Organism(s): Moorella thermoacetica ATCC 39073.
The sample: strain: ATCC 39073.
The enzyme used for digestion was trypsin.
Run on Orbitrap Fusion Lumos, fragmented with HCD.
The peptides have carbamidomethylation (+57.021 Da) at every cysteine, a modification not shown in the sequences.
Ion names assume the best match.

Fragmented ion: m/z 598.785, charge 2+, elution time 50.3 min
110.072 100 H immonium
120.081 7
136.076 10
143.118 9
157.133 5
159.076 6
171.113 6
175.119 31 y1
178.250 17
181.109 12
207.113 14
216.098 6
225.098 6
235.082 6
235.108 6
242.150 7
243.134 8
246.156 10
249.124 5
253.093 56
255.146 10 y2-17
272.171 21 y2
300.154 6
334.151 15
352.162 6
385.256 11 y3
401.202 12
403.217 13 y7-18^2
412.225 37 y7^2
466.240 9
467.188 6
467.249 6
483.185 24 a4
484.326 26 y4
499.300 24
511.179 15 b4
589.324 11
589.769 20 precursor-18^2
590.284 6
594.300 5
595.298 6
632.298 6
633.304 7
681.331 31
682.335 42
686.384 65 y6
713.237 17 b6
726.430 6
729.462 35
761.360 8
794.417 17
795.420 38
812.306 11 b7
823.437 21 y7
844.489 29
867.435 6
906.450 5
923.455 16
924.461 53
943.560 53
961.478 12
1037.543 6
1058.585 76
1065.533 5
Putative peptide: (pyro)-QMMHSDVLPR
Posterior probability: 90%
Modifications: cyclisation to pyroglutamate on the N-terminus; Calculated mass: 1195.5478 Da; Intensity explained: 36%; Bond coverage: 6 of 9; Order taken from the database: Q1-M3, S5-D6
Likely also present: TGIEISQGFSR (2+), giving 159.076 (b2), 401.202 (b4), 466.240 (y4), 594.300 (y5), 681.331 (y6), 794.417 (y7), 923.455 (y8)